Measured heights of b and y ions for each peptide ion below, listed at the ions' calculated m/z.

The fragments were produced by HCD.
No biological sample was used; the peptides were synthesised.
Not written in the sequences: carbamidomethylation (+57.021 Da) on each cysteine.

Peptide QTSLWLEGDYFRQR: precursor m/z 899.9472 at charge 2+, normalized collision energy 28
175.119 235 y1
230.114 117 b2
303.178 135 y2
317.146 96 b3
430.230 110 b4
471.233 118 y7^2+
616.309 92 b5
685.336 100 y10^2+
741.878 64 y11^2+
769.410 999 y5
785.394 126 y12^2+
835.918 90 y13^2+
858.436 159 b7
941.459 366 y7
1030.484 266 b9
1070.501 106 y8
1369.665 68 y10
1624.775 105 b13

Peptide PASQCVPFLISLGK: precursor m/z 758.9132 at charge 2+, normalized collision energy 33
147.113 102 y1
169.097 190 b2
204.134 163 y2
256.129 143 b3
317.218 92 y3
384.188 157 b4
404.250 327 y4
437.773 91 y8^2+
517.334 166 y5
544.218 98 b5
630.419 90 y6
643.287 106 b6
777.487 48 y7
874.540 999 y8
973.608 190 y9
1000.492 48 b9
1133.639 182 y10
1348.729 84 y12
1419.766 40 y13

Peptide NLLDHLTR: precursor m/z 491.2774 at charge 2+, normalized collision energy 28
175.119 63 y1
228.134 491 b2
263.658 83 y4^2+
276.167 92 y2
321.172 64 y5^2+
341.218 154 b3
377.714 397 y6^2+
389.251 106 y3
434.256 280 y7^2+
456.245 30 b4
526.310 430 y4
593.304 29 b5
641.337 712 y5
706.388 27 b6
754.421 999 y6
807.436 16 b7
867.505 24 y7

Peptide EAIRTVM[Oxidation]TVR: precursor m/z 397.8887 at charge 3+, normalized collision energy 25
175.119 103 y1
188.121 12 y3^2+
201.087 25 b2
261.639 77 y4^2+
274.187 132 y2
286.164 2 b5^2+
311.173 25 y5^2+
361.697 6 y6^2+
375.235 613 y3
439.747 599 y7^2+
496.289 494 y8^2+
509.273 62 b9^2+
522.270 999 y4
531.808 170 y9^2+
571.320 11 b5
621.339 38 y5
670.388 10 b6
722.387 24 y6

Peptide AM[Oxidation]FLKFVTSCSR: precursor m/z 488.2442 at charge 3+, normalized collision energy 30
175.119 127 y1
219.080 172 b2
255.110 26 y4^2+
262.151 49 y2
305.634 54 y5^2+
366.148 147 b3
422.182 145 y3
479.232 110 b4
492.750 233 y8^2+
509.214 552 y4
549.292 82 y9^2+
610.261 999 y5
622.826 315 y10^2+
696.344 62 y11^2+
709.330 262 y6
754.396 171 b6
853.464 22 b7
856.398 414 y7
984.493 94 y8

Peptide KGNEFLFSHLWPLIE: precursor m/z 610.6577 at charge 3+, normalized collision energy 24
148.060 448 y1
261.145 224 y2
471.281 50 y4
530.764 16 b9^2+
576.278 5 b5
587.306 69 b10^2+
657.361 2 y5
680.346 304 b11^2+
689.362 7 b6
728.872 116 b12^2+
785.414 999 b13^2+
836.430 5 b7
841.956 445 b14^2+
1060.521 7 b9
1173.605 19 b10
1359.684 16 b11